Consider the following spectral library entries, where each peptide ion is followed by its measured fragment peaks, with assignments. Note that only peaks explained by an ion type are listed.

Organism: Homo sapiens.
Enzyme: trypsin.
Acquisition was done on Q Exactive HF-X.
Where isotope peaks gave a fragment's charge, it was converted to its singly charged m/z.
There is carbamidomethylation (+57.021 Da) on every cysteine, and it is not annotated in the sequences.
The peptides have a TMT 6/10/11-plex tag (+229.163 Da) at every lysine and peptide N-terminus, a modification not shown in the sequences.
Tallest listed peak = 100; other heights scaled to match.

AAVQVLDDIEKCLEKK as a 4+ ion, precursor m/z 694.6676
    (101.071,5.2) [immonium Q]
    (230.171,80.0) [intact tag]
    (273.213,4.7) [a_1]
    (301.208,9.8) [b_1]
    (372.245,16.1) [b_2]
    (376.276,31.9) [y_1]
    (443.319,3.9) [a_3]
    (471.316,23.1) [b_3]
    (599.373,27.5) [b_4]
    (698.442,12.3) [b_5]
    (733.535,7.5) [y_2]
    (926.553,9.3) [b_7]
    (975.668,3.7) [y_4]
    (1041.580,12.2) [b_8]
    (1135.693,6.0) [y_5]
    (1492.951,12.3) [y_6]
    (1622.003,7.8) [y_7]
    (1735.079,28.2) [y_8]
    (1850.106,23.8) [y_9]
    (1965.136,14.6) [y_10]
    (2078.219,16.9) [y_11]
    (2177.291,4.5) [y_12]
    (2288.321,6.6) [y_13-NH3]
    (2305.346,3.5) [y_13]
    (2775.649,100.0) [precursor]
Match confidence: near certain, 99%

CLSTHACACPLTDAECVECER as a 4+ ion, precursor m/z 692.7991
    (102.055,16.6) [immonium E]
    (110.072,33.7) [immonium H]
    (133.043,44.1) [immonium C(cam)]
    (158.093,10.6) [y_1-NH3]
    (175.120,75.4) [y_1]
    (230.171,50.0) [intact tag]
    (427.220,10.7) [int(PLTD)]
    (464.193,30.8) [y_3]
    (593.237,47.9) [y_4]
    (800.431,20.1) [a_5]
    (828.426,60.2) [b_5]
    (852.337,40.1) [y_6]
    (899.464,48.8) [b_6]
    (981.380,18.9) [y_7]
    (1031.499,29.9) [a_7]
    (1052.417,9.7) [y_8]
    (1059.494,86.5) [b_7]
    (1130.532,75.9) [b_8]
    (1262.567,59.9) [a_9]
    (1290.563,100.0) [b_9]
    (1500.700,10.7) [b_11]
    (1716.775,10.9) [b_13]
Match confidence: near certain, 99%

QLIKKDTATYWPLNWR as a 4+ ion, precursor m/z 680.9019
    (136.076,24.3) [immonium Y]
    (158.093,9.3) [y_1-NH3]
    (159.092,79.2) [immonium W]
    (175.119,39.3) [y_1]
    (183.150,12.9) [int(PL-CO)]
    (211.145,9.0) [int(PL)]
    (230.171,100.0) [intact tag]
    (325.188,17.4) [int(PLN)]
    (330.235,7.3) [a_1]
    (344.173,6.8) [y_2-NH3]
    (358.230,22.4) [b_1]
    (361.199,7.4) [y_2]
    (458.216,9.8) [y_3-NH3]
    (471.313,11.6) [b_2]
    (475.243,10.0) [y_3]
    (584.399,7.2) [b_3]
    (588.328,12.8) [y_4]
    (668.353,13.0) [y_5-NH3]
    (685.380,96.4) [y_5]
    (871.460,21.3) [y_6]
    (1034.524,12.3) [y_7]
    (1135.571,8.9) [y_8]
    (1307.657,23.0) [y_10]
    (1413.944,82.5) [b_6]
    (1514.991,7.5) [b_7]
    (1558.035,23.9) [a_8]
    (1586.029,23.7) [b_8]
    (1659.083,27.3) [a_9]
    (1669.067,30.1) [b_9-H2O]
    (1687.078,56.7) [b_9]
    (1822.147,62.0) [a_10]
    (1832.131,12.8) [b_10-H2O]
    (1850.143,58.6) [b_10]
    (2008.226,21.5) [a_11]
    (2036.220,26.0) [b_11]
    (2720.594,89.4) [precursor]
Match confidence: near certain, 99%

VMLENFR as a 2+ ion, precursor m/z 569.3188
    (102.055,5.7) [immonium E]
    (112.087,5.0) [immonium R-NH3]
    (120.081,62.4) [immonium F]
    (158.093,8.4) [y_1-NH3]
    (175.119,29.0) [y_1]
    (230.171,100.0) [intact tag]
    (301.244,9.3) [a_1]
    (305.161,5.6) [y_2-NH3]
    (322.188,3.7) [y_2]
    (329.240,14.2) [b_1]
    (419.205,4.4) [y_3-NH3]
    (436.231,7.0) [y_3]
    (460.280,16.0) [b_2]
    (573.362,20.0) [b_3]
    (674.410,2.7) [a_4]
    (702.408,11.3) [b_4]
    (809.399,6.8) [y_6]
    (816.450,5.2) [b_5]
    (1137.631,19.6) [precursor]
Match confidence: near certain, 99%

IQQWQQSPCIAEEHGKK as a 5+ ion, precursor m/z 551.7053
    (101.071,18.8) [immonium Q]
    (110.072,32.3) [immonium H]
    (133.043,7.9) [immonium C(cam)]
    (159.092,76.4) [immonium W]
    (185.093,7.2) [int(SP)]
    (230.097,10.2) [int(PC-CO)]
    (230.171,100.0) [intact tag]
    (258.091,23.8) [int(PC)]
    (315.260,10.9) [a_1]
    (343.255,28.1) [b_1]
    (376.277,25.2) [y_1]
    (471.314,39.5) [b_2]
    (571.378,12.4) [a_3]
    (599.373,63.3) [b_3]
    (757.457,8.6) [a_4]
    (785.454,13.1) [b_4]
    (790.557,23.9) [y_3]
    (927.616,35.1) [y_4]
    (1056.660,21.3) [y_5]
    (1185.702,26.5) [y_6]
    (1256.740,84.1) [y_7]
    (1369.825,36.6) [y_8]
    (1529.854,26.9) [y_9]
    (1626.907,52.1) [y_10]
Match confidence: near certain, 99%